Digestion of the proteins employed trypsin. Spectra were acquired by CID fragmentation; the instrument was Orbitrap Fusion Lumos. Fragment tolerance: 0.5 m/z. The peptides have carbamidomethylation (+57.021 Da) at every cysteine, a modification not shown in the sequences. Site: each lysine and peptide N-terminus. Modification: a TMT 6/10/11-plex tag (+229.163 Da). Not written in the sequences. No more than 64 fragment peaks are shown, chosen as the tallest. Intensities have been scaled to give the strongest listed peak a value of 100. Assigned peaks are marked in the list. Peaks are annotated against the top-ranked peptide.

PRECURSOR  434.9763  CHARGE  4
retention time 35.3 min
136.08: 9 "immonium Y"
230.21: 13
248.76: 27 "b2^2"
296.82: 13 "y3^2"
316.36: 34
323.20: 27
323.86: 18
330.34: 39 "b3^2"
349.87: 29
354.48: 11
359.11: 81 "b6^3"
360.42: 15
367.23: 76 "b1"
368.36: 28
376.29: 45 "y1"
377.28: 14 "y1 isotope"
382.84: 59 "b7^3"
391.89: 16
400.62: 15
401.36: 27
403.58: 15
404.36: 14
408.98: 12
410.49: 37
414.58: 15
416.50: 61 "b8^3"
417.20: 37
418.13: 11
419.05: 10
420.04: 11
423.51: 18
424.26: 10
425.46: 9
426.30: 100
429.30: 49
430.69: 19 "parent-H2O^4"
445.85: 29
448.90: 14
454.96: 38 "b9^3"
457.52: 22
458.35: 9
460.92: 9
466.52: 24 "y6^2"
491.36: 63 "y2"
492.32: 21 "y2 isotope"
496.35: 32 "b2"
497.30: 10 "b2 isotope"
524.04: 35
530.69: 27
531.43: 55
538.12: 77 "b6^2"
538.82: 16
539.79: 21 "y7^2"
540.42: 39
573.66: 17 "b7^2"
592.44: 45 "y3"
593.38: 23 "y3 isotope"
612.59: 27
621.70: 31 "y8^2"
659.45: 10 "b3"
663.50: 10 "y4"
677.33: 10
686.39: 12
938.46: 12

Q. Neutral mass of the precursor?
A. Using (m/z − 1.00728) × 4, the mass is 1735.876 Da.

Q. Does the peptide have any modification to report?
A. None to report.

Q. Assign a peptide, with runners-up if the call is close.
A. HEYFMHATDK
Match probability: 99%

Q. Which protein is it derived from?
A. Dystroglycan 1 (DAG1, Q14118), residues 573 to 582.

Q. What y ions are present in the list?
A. y1, y2, y3, y4, y6, y7 and y8.